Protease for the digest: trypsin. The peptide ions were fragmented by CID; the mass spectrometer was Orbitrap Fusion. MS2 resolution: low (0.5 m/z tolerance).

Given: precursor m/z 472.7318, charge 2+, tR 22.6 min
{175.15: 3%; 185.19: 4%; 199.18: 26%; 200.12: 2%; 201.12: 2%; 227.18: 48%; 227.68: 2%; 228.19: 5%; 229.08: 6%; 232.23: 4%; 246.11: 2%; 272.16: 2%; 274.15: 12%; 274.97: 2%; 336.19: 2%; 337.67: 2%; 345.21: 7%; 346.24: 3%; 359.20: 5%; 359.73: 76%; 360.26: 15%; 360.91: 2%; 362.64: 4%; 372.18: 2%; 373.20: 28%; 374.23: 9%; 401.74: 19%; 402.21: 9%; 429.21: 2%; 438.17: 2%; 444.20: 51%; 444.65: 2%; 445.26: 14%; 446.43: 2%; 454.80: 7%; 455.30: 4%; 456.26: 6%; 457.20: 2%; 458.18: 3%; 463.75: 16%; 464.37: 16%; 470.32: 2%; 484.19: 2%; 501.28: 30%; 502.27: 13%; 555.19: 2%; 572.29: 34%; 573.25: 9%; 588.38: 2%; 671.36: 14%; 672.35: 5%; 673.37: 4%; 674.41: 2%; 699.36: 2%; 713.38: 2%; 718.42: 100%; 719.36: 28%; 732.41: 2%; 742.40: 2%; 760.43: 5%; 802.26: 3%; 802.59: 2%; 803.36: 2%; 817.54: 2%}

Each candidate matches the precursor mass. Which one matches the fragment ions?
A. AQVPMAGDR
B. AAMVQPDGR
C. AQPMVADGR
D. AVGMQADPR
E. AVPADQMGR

AAMVQPDGR, choice B. For the b and y ions, the match counts are 4 for A, 12 for B, 5 for C, 6 for D and 4 for E.

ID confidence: 99%
What each peak is: [(175.15, "y1"), (232.23, "y2"), (444.20, "y4"), (572.29, "y5"), (671.36, "y6"), (336.19, "y6^2"), (401.74, "y7^2"), (274.15, "b3"), (373.20, "b4"), (501.28, "b5"), (713.38, "b7"), (555.19, "y5-NH3"), (484.19, "b5-NH3"), (345.21, "a4"), (463.75, "precursor-H2O^2"), (374.23, "b4 13C"), (502.27, "b5 13C"), (573.25, "y5 13C"), (672.35, "y6 13C")]